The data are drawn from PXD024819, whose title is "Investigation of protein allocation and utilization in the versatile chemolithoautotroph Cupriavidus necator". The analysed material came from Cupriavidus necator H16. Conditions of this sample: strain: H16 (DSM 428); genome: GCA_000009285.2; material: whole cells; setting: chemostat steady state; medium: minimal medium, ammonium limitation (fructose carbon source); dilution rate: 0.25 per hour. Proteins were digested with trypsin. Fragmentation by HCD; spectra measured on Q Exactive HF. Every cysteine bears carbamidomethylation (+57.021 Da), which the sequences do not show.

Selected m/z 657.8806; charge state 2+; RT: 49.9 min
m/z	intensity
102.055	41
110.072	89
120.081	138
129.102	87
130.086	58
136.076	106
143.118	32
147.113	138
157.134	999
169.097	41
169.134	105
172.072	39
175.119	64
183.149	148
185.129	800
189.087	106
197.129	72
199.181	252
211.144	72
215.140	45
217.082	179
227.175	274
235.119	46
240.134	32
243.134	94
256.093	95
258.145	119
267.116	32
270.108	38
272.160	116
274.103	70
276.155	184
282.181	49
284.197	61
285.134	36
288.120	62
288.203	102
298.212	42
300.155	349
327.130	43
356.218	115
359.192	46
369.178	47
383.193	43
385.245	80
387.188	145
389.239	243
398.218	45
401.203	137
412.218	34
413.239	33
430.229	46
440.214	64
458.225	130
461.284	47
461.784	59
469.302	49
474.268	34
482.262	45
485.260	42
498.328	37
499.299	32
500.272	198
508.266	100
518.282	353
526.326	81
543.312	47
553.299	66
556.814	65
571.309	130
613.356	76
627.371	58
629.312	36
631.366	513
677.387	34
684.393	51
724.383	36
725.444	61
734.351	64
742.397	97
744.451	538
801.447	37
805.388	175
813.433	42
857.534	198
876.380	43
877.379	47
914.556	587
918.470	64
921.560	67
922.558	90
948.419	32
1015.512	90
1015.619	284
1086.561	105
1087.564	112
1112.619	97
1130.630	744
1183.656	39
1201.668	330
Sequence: LADTGLIIEIEK
Match confidence: confident, 99%
Could also be: n/a
Modifications: none
Elemental formula: C59H103N13O20
Calculated mass: 1313.7442 Da
Precursor mass error: +1.8 ppm
Matched intensity: 69%
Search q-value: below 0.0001
Source protein: Urease subunit alpha (ureC, Q0KCP6)
Location: 23-34
Species: Cupriavidus necator
Precursor neutral mass: 1313.747 Da
Residues whose order the peaks leave open: none
Fragment assignments: y1 = 147.113; y2 = 276.155; y3 = 389.239; y4 = 518.282; y5 = 631.366; y6 = 744.451; y7 = 857.534; y8 = 914.556; y10 = 1130.630; y11 = 1201.668; b2 = 185.129; b3 = 300.155; b4 = 401.203; b5 = 458.225; b6 = 571.309; b7 = 684.393; y1-H2O = 129.102; y1-NH3 = 130.086; y2-H2O = 258.145; y4-H2O = 500.272; y5-H2O = 613.356; y9-H2O++ = 499.299; y10-H2O = 1112.619; y10-H2O++ = 556.814; y11-H2O = 1183.656; b4-H2O = 383.193; b5-H2O = 440.214; b6-H2O = 553.299; a2 = 157.134; a3 = 272.160; a5 = 430.229; a6 = 543.312; internal DT-CO = 189.087; internal IE-CO = 215.140; internal DT = 217.082; internal IE = 243.134; internal DTG-H2O = 256.093; internal ADT-H2O = 270.108; internal DTG = 274.103; internal GLI = 284.197; internal ADT = 288.120; internal IIE = 356.218; internal TGLI = 385.245; internal DTGL = 387.188; internal LIIE = 469.302; internal IEIE = 485.260; imm E = 102.055
Further peaks fit a co-eluting peptide: LIAPIAMEEGLR (2+), giving y1 = 175.119; b2 = 227.175; y2 = 288.203; b3 = 298.212; y4 = 474.268; y6 = 734.351; y7 = 805.388; y8 = 918.470; y10 = 1086.561